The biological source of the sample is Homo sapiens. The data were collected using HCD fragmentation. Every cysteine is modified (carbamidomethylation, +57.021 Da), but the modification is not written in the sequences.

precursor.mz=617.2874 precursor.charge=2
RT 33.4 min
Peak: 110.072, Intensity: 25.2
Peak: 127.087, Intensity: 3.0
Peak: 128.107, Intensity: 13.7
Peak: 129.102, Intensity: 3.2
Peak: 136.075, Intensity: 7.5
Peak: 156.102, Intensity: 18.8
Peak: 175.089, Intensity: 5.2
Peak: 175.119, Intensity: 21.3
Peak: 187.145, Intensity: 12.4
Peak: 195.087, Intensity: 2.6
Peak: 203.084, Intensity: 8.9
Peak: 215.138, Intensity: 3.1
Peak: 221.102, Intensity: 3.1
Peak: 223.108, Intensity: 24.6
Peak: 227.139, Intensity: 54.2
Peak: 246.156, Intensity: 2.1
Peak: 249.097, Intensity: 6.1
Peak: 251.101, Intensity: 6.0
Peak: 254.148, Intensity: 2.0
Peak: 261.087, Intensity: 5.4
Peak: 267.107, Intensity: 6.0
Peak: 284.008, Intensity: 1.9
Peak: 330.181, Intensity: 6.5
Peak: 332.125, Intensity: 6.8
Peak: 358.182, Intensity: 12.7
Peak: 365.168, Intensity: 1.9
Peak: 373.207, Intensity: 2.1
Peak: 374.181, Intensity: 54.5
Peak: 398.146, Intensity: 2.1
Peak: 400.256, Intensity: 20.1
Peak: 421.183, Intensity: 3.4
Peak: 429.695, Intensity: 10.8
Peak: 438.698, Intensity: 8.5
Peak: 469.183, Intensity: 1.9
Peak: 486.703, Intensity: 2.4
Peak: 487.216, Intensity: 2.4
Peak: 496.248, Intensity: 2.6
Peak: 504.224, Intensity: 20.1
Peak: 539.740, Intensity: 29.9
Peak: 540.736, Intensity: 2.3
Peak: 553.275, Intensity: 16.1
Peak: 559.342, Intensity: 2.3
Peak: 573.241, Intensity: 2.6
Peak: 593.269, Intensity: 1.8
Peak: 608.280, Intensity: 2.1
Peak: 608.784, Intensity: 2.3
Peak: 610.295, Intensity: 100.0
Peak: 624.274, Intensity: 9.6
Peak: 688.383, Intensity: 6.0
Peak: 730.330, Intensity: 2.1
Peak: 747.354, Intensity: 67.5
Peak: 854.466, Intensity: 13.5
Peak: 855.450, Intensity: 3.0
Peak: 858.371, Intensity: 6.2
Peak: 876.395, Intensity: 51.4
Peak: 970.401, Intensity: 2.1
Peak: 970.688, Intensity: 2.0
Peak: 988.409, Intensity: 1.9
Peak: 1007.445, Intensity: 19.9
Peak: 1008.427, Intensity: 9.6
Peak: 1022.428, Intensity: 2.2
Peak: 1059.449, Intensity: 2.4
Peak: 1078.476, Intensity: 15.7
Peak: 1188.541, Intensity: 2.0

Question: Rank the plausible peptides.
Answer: [Acetyl]-LAMEHGGSYAR (99%)

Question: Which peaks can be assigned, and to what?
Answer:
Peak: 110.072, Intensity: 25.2 H immonium
Peak: 127.087, Intensity: 3.0 ?
Peak: 128.107, Intensity: 13.7 a1
Peak: 129.102, Intensity: 3.2 ?
Peak: 136.075, Intensity: 7.5 Y immonium
Peak: 156.102, Intensity: 18.8 b1
Peak: 175.089, Intensity: 5.2 int(AM-CO)
Peak: 175.119, Intensity: 21.3 y1
Peak: 187.145, Intensity: 12.4 ?
Peak: 195.087, Intensity: 2.6 int(HG)
Peak: 203.084, Intensity: 8.9 int(AM)
Peak: 215.138, Intensity: 3.1 ?
Peak: 221.102, Intensity: 3.1 ?
Peak: 223.108, Intensity: 24.6 int(SY-CO)
Peak: 227.139, Intensity: 54.2 b2
Peak: 246.156, Intensity: 2.1 y2
Peak: 249.097, Intensity: 6.1 int(EH-H2O)
Peak: 251.101, Intensity: 6.0 int(SY)
Peak: 254.148, Intensity: 2.0 ?
Peak: 261.087, Intensity: 5.4 ?
Peak: 267.107, Intensity: 6.0 int(EH)
Peak: 284.008, Intensity: 1.9 ?
Peak: 330.181, Intensity: 6.5 a3
Peak: 332.125, Intensity: 6.8 ?
Peak: 358.182, Intensity: 12.7 b3
Peak: 365.168, Intensity: 1.9 ?
Peak: 373.207, Intensity: 2.1 ?
Peak: 374.181, Intensity: 54.5 y7++
Peak: 398.146, Intensity: 2.1 ?
Peak: 400.256, Intensity: 20.1 ?
Peak: 421.183, Intensity: 3.4 ?
Peak: 429.695, Intensity: 10.8 y8-H2O++
Peak: 438.698, Intensity: 8.5 y8++
Peak: 469.183, Intensity: 1.9 ?
Peak: 486.703, Intensity: 2.4 ?
Peak: 487.216, Intensity: 2.4 b4
Peak: 496.248, Intensity: 2.6 y4
Peak: 504.224, Intensity: 20.1 y9++
Peak: 539.740, Intensity: 29.9 y10++
Peak: 540.736, Intensity: 2.3 ?
Peak: 553.275, Intensity: 16.1 y5
Peak: 559.342, Intensity: 2.3 ?
Peak: 573.241, Intensity: 2.6 ?
Peak: 593.269, Intensity: 1.8 y6-NH3
Peak: 608.280, Intensity: 2.1 parent-H2O++
Peak: 608.784, Intensity: 2.3 parent-NH3++
Peak: 610.295, Intensity: 100.0 y6
Peak: 624.274, Intensity: 9.6 b5
Peak: 688.383, Intensity: 6.0 ?
Peak: 730.330, Intensity: 2.1 y7-NH3
Peak: 747.354, Intensity: 67.5 y7
Peak: 854.466, Intensity: 13.5 ?
Peak: 855.450, Intensity: 3.0 ?
Peak: 858.371, Intensity: 6.2 ?
Peak: 876.395, Intensity: 51.4 y8
Peak: 970.401, Intensity: 2.1 b9-H2O
Peak: 970.688, Intensity: 2.0 ?
Peak: 988.409, Intensity: 1.9 b9
Peak: 1007.445, Intensity: 19.9 y9
Peak: 1008.427, Intensity: 9.6 ?
Peak: 1022.428, Intensity: 2.2 ?
Peak: 1059.449, Intensity: 2.4 b10
Peak: 1078.476, Intensity: 15.7 y10
Peak: 1188.541, Intensity: 2.0 ?

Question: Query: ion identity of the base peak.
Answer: m/z 610.295 represents y6, namely the last 6 residues (GGSYAR), charge 1+.

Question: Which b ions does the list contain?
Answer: b1, b2, b3, b4, b5, b9 and b10.

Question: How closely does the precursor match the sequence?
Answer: Theoretical m/z = 617.2877, thus error = -0.5 ppm.

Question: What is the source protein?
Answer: Plasmalemma vesicle-associated protein (PLVAP, Q9BX97), residues 3 to 13.